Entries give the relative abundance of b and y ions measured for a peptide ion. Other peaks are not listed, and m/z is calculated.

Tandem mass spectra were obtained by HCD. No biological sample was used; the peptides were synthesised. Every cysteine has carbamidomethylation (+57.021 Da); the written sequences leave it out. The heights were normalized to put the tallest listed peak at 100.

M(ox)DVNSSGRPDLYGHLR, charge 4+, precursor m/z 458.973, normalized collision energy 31
- 175.119(35) y1
- 213.135(23) y3++
- 241.645(16) y4++
- 263.070(20) b2
- 288.203(26) y2
- 323.177(13) y5++
- 362.138(11) b3
- 379.719(11) y6++
- 395.216(17) y10+++
- 424.227(10) y11+++
- 425.262(25) y3
- 453.237(27) y12+++
- 482.283(100) y4
- 485.759(12) y8++
- 491.252(6) y13+++
- 524.274(5) y14+++
- 538.227(4) b10++
- 563.809(3) y9++
- 592.320(36) y10++
- 594.769(3) b11++
- 635.836(62) y11++
- 645.347(33) y5
- 679.352(83) y12++
- 736.374(63) y13++
- 758.431(9) y6
- 873.458(3) y7
- 970.510(7) y8

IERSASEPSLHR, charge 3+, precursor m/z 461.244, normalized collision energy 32
- 156.593(2) y2++
- 175.119(32) y1
- 213.135(1) y3++
- 256.651(1) y4++
- 279.156(1) b5++
- 305.177(62) y5++
- 312.178(22) y2
- 322.672(4) b6++
- 387.193(2) b7++
- 399.235(6) b3
- 425.262(30) y3
- 486.267(5) b4
- 512.294(67) y4
- 557.304(17) b5
- 570.299(4) y10++
- 609.347(100) y5
- 634.821(20) y11++
- 644.336(43) b6
- 773.379(65) b7
- 957.464(5) b9

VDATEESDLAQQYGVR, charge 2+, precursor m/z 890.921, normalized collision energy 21
- 175.119(31) y1
- 215.103(10) b2
- 274.187(11) y2
- 286.140(12) b3
- 331.209(65) y3
- 387.187(19) b4
- 494.272(53) y4
- 516.230(21) b5
- 622.331(59) y5
- 645.273(28) b6
- 697.831(5) y12++
- 732.305(10) b7
- 748.355(22) y13++
- 750.389(85) y6
- 783.873(20) y14++
- 821.426(100) y7
- 841.387(4) y15++
- 847.332(27) b8
- 934.510(34) y8
- 960.416(36) b9
- 1031.453(32) b10
- 1049.537(39) y9
- 1136.569(69) y10
- 1159.511(18) b11
- 1265.612(54) y11
- 1287.570(16) b12
- 1394.655(30) y12
- 1450.633(19) b13
- 1495.702(8) y13
- 1507.655(4) b14
- 1566.740(2) y14
- 1606.723(9) b15

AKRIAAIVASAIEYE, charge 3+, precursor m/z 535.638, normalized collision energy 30
- 148.060(100) y1
- 311.124(98) y2
- 356.240(2) b3
- 362.745(4) b7++
- 412.279(9) b8++
- 440.166(4) y3
- 447.798(19) b9++
- 469.325(3) b4
- 491.314(33) b10++
- 526.832(82) b11++
- 540.362(5) b5
- 583.374(28) b12++
- 611.399(6) b6
- 647.896(38) b13++
- 724.483(14) b7
- 729.427(10) b14++
- 823.551(12) b8
- 894.588(10) b9
- 981.620(4) b10
- 1052.657(26) b11
- 1165.742(2) b12
- 1294.784(2) b13

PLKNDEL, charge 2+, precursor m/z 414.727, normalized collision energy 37
- 132.102(100) y1
- 211.144(48) b2
- 227.145(3) b4++
- 261.145(6) y2
- 284.658(36) b5++
- 339.239(15) b3
- 349.179(4) b6++
- 376.171(2) y3
- 453.282(42) b4
- 490.214(4) y4
- 568.309(21) b5
- 618.309(36) y5
- 697.352(5) b6
- 731.393(9) y6

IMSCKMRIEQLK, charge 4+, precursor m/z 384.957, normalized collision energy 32
- 147.113(51) y1
- 245.132(2) b2
- 260.197(19) y2
- 332.164(3) b3
- 388.255(4) y3
- 393.745(2) y6++
- 402.555(11) y9+++
- 431.565(18) y10+++
- 459.265(21) y7++
- 475.245(11) y11+++
- 523.313(29) y8++
- 603.328(36) y9++
- 646.844(100) y10++
- 907.431(3) b7
- 917.524(10) y7
- 1045.619(4) y8

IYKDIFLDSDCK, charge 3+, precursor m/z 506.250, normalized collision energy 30
- 147.113(6) y1
- 255.105(1) y4++
- 277.155(5) b2
- 307.143(52) y2
- 312.618(1) y5++
- 369.160(3) y6++
- 390.718(1) b6++
- 422.170(11) y3
- 509.202(43) y4
- 520.277(17) b4
- 620.798(13) y10++
- 624.229(100) y5
- 633.361(18) b5
- 702.329(15) y11++
- 737.313(43) y6
- 780.429(32) b6
- 884.382(12) y7
- 997.466(3) y8
- 1112.493(15) y9

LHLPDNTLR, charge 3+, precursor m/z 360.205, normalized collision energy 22
- 144.605(1) y2++
- 175.119(35) y1
- 195.129(7) y3++
- 231.147(2) b4++
- 251.150(56) b2
- 252.150(10) y4++
- 288.203(77) y2
- 288.661(21) b5++
- 345.682(4) b6++
- 358.190(3) y6++
- 364.234(100) b3
- 389.251(51) y3
- 396.206(5) b7++
- 414.732(1) y7++
- 461.287(3) b4
- 483.262(1) y8++
- 503.294(24) y4
- 576.314(26) b5
- 618.321(3) y5
- 690.357(14) b6
- 715.373(1) y6
- 791.405(1) b7

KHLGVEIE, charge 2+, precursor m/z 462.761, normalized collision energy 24
- 148.060(100) y1
- 261.145(52) y2
- 266.161(16) b2
- 268.171(1) b5++
- 332.692(28) b6++
- 379.245(31) b3
- 389.235(78) b7++
- 390.187(10) y3
- 436.267(2) b4
- 489.255(1) y4
- 535.335(23) b5
- 546.277(7) y5
- 659.361(6) y6
- 664.378(68) b6
- 777.462(47) b7
- 796.420(2) y7

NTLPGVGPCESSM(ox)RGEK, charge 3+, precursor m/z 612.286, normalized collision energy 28
- 147.113(2) y1
- 216.098(11) b2
- 329.182(4) b3
- 333.177(1) y3
- 598.755(2) y10++
- 627.266(6) y11++
- 676.800(3) y12++
- 705.311(6) y13++
- 753.837(100) y14++
- 810.377(11) y7
- 810.379(11) y15++
- 939.420(1) y8
- 1196.503(1) y10
- 1253.525(2) y11

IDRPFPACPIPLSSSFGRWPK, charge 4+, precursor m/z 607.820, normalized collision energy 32
- 147.113(3) y1
- 229.118(1) b2
- 244.166(5) y2
- 315.174(2) b5++
- 363.700(8) b6++
- 385.219(7) b3
- 399.219(8) b7++
- 421.228(5) y11+++
- 430.245(1) y3
- 439.238(1) y7++
- 479.234(10) b8++
- 482.754(2) y8++
- 491.273(2) y13+++
- 526.270(5) y9++
- 527.761(3) b9++
- 544.617(2) y14+++
- 582.812(4) y10++
- 584.303(1) b10++
- 586.346(2) y4
- 629.341(19) b5
- 631.338(100) y11++
- 687.880(3) y12++
- 736.406(28) y13++
- 790.436(3) y6
- 797.430(24) b7
- 816.422(5) y14++
- 877.468(2) y7
- 957.461(13) b8
- 964.500(2) y8
- 1051.532(8) y9
- 1164.616(1) y10
- 1261.669(7) y11